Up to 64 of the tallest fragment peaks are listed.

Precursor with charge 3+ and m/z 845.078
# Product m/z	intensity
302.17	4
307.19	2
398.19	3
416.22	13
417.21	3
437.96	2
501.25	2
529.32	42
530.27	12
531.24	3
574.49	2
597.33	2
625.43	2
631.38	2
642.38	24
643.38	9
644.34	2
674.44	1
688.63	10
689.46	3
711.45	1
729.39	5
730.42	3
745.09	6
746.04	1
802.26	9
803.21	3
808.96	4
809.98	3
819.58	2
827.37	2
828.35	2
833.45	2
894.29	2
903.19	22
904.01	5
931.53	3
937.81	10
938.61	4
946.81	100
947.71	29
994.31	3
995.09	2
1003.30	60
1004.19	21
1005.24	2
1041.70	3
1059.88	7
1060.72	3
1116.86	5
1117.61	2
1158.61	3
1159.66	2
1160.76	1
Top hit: [Formyl]-C[Carbamidomethyl]LNLISDSNINNSSVAEKEEIR, probability 90%
Elemental formula: C103H173N31O41S | Calculated mass: 2532.2126 Da | Explained intensity: 73% | Bond coverage: 10 of 21 | From protein: SWI/SNF complex subunit SWI3 (SWI3, P32591) | Location: 743-764 | Protein's organism: Saccharomyces cerevisiae
Matched peaks: 946.81 [y17^2]; 1003.30 [y18^2]; 529.32 [b4]; 642.38 [b5]; 903.19 [y16^2]; 416.22 [b3]; 530.27 [b4 13C]; 688.63 [y12^2]; 937.81 [y17-H2O^2 or y17-NH3^2]; 643.38 [b5 13C]; 802.26 [y14^2]; 729.39 [b6]; 1116.86 [y20^2]; 302.17 [b2]; 1158.61 [b10]; 398.19 [b3-H2O]; 730.42 [b6 13C]; 931.53 [b8]; 437.96 [y7^2]; 1159.66 [b10 13C]; 574.49 [y10^2]; 827.37 [b7-NH3]; 674.44 [y5]

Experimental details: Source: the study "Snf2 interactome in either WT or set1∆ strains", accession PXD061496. Source species: Saccharomyces cerevisiae. The study asks whether the histone H3K4 methyltransferase complex SET1C/COMPASS interacts with and methylates the SWI/SNF remodeler subunit Snf2 in vivo. GFP-tagged Snf2 was affinity-purified with GFP nanobodies from wild-type and set1 deletion yeast strains (three biological replicates each, plus untagged controls), and co-purifying proteins and modifications were identified by LC-MS/MS. The sample: material: Snf2-GFP affinity purification; extract: GFP nanobody pull-down, in-gel trypsin digest. The protease used was trypsin. Source instrument: Orbitrap Fusion. Fragment m/z values are accurate only to about 0.5.